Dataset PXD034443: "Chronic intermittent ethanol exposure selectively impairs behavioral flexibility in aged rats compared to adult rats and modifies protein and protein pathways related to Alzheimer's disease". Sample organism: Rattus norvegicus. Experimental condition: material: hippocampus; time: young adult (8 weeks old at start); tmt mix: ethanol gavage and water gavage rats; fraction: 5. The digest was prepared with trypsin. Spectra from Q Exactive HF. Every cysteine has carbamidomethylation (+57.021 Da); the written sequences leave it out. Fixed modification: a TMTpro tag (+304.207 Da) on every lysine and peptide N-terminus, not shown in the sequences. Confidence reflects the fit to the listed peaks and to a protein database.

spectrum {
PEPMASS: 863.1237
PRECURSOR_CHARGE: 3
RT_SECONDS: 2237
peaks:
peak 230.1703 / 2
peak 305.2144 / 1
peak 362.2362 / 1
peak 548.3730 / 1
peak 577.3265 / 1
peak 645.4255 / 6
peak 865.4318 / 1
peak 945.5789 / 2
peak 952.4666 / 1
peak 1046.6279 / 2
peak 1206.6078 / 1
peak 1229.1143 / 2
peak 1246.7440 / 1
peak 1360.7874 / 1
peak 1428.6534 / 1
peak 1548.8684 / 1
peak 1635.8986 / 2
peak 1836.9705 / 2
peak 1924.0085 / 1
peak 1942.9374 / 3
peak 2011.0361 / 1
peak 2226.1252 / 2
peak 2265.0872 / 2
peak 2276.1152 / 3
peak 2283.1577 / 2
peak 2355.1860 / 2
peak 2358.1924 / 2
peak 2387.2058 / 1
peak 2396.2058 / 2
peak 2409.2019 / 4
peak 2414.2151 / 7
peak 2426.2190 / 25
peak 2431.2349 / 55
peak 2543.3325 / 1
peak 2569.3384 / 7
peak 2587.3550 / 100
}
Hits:
* GGGTSSGGSSSTNSLTGSRPPK | 0.90
Theoretical neutral mass: 2586.3495 Da | Precursor mass error: -0.1 ppm | Explained intensity: 53% | Backbone bonds with an ion: 14 of 21 | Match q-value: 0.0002 | Protein match: Estrogen-induced osteoclastogenesis regulator 1 (Eeig1, M0RAC2) | Protein's organism: Rattus norvegicus | Measured neutral mass: 2586.349 Da | Stretches of unproven order: G2-T4, S11-T12, G17-R19, P21-K22
What each peak is: 548.3730 (y2 +PK) | 645.4255 (y3 +P) | 945.5789 (y6 +GSR) | 1046.6279 (y7 +T) | 1246.7440 (y9 +SL) | 1360.7874 (y10 +N) | 1548.8684 (y12 +ST) | 1635.8986 (y13 +S) | 1836.9705 (y16 +GGS) | 1924.0085 (y17 +S) | 2011.0361 (y18 +S) | 2226.1252 (y21 +GGT) | 362.2362 (b1 +G) | 577.3265 (b4 +GGT) | 865.4318 (b8) | 952.4666 (b9 +S) | 1428.6534 (b14) | 1942.9374 (b19) | 2587.3550 (p) | 305.2144 (tag ion)